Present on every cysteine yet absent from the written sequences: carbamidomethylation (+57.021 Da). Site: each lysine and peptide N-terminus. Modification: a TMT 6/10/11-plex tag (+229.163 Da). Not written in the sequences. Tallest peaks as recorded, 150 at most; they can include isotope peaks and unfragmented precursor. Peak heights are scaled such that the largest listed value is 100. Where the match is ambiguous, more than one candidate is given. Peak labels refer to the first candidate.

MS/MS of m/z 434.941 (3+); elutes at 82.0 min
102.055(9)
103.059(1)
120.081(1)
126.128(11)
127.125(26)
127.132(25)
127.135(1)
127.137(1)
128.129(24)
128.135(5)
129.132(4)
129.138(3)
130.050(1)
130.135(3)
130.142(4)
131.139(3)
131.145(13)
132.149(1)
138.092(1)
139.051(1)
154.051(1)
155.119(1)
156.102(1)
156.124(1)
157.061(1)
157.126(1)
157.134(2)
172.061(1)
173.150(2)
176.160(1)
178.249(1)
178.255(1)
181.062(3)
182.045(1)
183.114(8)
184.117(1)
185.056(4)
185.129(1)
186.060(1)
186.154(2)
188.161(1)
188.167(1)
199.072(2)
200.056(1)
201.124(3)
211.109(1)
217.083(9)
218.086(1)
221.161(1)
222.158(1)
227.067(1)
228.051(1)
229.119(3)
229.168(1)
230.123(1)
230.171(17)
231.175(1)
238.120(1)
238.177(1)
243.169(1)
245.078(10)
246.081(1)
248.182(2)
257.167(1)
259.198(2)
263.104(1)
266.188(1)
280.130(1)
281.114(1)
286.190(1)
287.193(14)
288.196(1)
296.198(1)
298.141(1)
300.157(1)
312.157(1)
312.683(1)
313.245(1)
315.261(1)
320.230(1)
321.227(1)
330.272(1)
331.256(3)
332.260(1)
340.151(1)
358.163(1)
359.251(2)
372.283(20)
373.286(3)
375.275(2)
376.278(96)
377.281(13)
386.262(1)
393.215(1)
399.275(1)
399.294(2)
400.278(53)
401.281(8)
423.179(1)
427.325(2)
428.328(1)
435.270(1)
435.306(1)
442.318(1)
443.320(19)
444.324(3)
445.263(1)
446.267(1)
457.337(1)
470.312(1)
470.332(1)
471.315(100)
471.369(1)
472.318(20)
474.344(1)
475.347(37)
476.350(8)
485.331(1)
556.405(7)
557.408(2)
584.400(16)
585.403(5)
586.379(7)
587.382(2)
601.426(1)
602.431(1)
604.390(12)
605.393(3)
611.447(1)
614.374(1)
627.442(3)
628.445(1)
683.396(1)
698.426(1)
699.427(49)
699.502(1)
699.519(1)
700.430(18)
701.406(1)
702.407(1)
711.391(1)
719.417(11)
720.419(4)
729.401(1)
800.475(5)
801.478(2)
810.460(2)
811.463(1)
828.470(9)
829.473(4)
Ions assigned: 376.278 is y1 +K, 475.347 is y2 +V, 238.177 is y2^2+, 604.390 is y3 +E, 719.417 is y4 +D, 287.193 is b1 +G, 400.278 is b2 +L, 471.315 is b3 +A, 584.400 is b4 +I, 699.427 is b5 +D, 828.470 is b6 +E, 359.251 is y1-NH3, 457.337 is y2-H2O, 586.379 is y3-H2O, 701.406 is y4-H2O, 810.460 is b6-H2O, 259.198 is a1, 372.283 is a2, 443.320 is a3, 556.405 is a4, 800.475 is a6, 157.134 is internal LA-CO, 185.129 is internal LA, 201.124 is internal ID-CO, 217.083 is internal DE-CO, 227.067 is internal DE-H2O, 229.119 is internal ID, 245.078 is internal DE, 300.157 is internal AID, 340.151 is internal IDE-H2O, 358.163 is internal IDE, 102.055 is immonium E, 230.171 is tag ion, 126.128 is tag reporter, 127.125 is tag reporter, 127.132 is tag reporter, 127.135 is tag reporter, 127.137 is tag reporter, 128.129 is tag reporter, 128.135 is tag reporter, 129.132 is tag reporter, 129.138 is tag reporter, 130.135 is tag reporter, 130.142 is tag reporter, 131.139 is tag reporter, 131.145 is tag reporter, 103.059 is immonium E M+1, 132.149 is tag reporter M+1, 218.086 is internal DE-CO M+1, 230.123 is internal ID M+1, 231.175 is tag ion M+1, 246.081 is internal DE M+1, 288.196 is b1 M+1, 373.286 is a2 M+1, 377.281 is y1 M+1, 401.281 is b2 M+1, 444.324 is a3 M+1, 472.318 is b3 M+1, 476.350 is y2 M+1, 557.408 is a4 M+1, 585.403 is b4 M+1, 587.382 is y3-H2O M+1, 605.393 is y3 M+1, 700.430 is b5 M+1, 702.407 is y4-H2O M+1, 720.419 is y4 M+1, 801.478 is a6 M+1, 811.463 is b6-H2O M+1, 829.473 is b6 M+1
Assignment: GLAIDEVK
Chance of being right: 99%
Competing matches: nothing close
Modifications: only the fixed ones; Intensity explained: 92%; Bonds covered: 7 of 7; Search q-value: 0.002; From protein: CO-methylating acetyl-CoA synthase (Dhaf_2797, B8FXA2); Location: 551-558; Order taken from the database: none

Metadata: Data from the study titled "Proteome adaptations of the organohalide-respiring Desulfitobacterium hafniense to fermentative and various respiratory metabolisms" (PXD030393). The biological source of the sample is Desulfitobacterium hafniense DCB-2. Recorded for this sample: strain: DCB-2; material: cells; extract: OFF-Gel peptide fraction; fraction: 02. Proteins were subjected to digestion with trypsin. Peptides were fragmented with HCD and the spectra were recorded on Orbitrap Fusion Lumos.